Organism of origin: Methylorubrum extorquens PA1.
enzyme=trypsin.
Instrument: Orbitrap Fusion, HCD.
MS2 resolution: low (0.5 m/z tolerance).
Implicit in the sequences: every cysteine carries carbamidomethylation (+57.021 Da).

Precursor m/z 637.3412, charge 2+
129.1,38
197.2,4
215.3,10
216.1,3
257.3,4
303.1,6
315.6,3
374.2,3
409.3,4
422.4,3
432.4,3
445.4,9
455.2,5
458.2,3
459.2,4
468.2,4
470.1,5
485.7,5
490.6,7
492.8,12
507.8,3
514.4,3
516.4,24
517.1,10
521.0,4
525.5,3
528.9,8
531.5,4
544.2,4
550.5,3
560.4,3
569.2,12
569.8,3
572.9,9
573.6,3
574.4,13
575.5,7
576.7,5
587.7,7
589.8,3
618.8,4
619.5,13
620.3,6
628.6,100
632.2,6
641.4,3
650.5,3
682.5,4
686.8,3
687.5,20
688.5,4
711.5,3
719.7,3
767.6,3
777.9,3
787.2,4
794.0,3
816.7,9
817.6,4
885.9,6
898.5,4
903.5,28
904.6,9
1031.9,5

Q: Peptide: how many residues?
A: 12 residues in total.

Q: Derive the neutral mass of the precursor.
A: It is 1272.668 Da, since (m/z − 1.00728) × 2 gives that value.

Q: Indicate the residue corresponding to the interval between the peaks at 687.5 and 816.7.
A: It works out to 129.2, which fits glutamate (E) (residue mass 129.0).

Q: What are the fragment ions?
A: a2 215.3; y4 374.2; y5 445.4; y10++ 516.4; b5-H2O 569.2; y11++ 572.9; y6 574.4; precursor-H2O++ 628.6; b6-H2O 682.5; y7 687.5; y7 M+1 688.5; y8 816.7; y8 M+1 817.6; y9 903.5; y9 M+1 904.6

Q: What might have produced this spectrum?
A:
1. ELKSELEAAGAR [99%]

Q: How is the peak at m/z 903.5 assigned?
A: You are looking at y9 at m/z 903.5, which corresponds to the last 9 residues (SELEAAGAR), charge 1+.

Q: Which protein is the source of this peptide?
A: Glutamine--fructose-6-phosphate aminotransferase [isomerizing] (glmS, B7KP50), residues 106 to 117.

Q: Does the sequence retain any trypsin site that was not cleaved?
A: 1 found, after K3.